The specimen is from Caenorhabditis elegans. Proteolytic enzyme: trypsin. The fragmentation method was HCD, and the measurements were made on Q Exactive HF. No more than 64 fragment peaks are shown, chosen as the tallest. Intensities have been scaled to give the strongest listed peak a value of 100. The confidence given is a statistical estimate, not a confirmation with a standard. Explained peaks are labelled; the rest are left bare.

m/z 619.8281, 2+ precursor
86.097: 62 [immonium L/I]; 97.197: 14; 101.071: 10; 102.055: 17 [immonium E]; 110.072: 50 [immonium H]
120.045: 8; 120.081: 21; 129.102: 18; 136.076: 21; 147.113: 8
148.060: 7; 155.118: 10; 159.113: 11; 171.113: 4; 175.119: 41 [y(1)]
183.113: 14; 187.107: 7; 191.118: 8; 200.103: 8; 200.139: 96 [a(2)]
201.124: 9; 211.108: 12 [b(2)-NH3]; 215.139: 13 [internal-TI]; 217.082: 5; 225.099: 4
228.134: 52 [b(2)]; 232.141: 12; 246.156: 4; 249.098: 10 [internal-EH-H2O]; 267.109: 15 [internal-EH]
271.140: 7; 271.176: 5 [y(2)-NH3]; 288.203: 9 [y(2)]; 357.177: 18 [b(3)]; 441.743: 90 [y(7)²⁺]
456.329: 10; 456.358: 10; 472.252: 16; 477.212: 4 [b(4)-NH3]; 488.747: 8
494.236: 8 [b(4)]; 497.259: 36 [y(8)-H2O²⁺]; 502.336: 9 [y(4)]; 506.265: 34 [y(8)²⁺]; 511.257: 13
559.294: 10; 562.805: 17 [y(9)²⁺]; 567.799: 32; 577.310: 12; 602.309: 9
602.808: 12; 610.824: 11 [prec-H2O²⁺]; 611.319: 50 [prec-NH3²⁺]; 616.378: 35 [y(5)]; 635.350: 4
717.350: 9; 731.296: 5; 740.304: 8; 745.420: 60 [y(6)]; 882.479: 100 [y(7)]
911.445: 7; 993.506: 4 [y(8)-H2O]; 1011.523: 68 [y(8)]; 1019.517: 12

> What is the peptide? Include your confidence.
NLEHENTILR (prob. 99%)

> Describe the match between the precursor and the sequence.
The m/z should be 619.8280 in theory, so the error is +0.1 ppm.